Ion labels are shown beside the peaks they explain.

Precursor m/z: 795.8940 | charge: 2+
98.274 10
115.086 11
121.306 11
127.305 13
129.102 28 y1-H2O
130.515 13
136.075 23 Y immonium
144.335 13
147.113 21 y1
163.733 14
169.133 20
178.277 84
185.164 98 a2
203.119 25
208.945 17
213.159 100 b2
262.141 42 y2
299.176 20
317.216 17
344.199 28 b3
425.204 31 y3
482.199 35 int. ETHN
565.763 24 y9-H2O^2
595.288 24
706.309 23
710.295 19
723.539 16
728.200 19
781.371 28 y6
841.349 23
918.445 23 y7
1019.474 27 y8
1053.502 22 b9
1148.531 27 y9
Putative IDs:
* VLMVETHNEIYDK | very high
Molecular formula: C70H111N17O23S; Theoretical neutral mass: 1589.7759 Da; Precursor mass error: -1.6 ppm; Matched intensity: 59%; Protein: Transforming growth factor beta-1 proprotein (TGFB1, P01137); Position in protein: 111-123; Protein's organism: Homo sapiens

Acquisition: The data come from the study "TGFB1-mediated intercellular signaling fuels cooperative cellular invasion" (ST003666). The material is from Homo sapiens. Experimental condition: material: conditioned medium; strain: leader subpopulation. Cleaved with trypsin. Run on Thermo Orbitrap Fusion Lumos Tribrid, fragmented with HCD.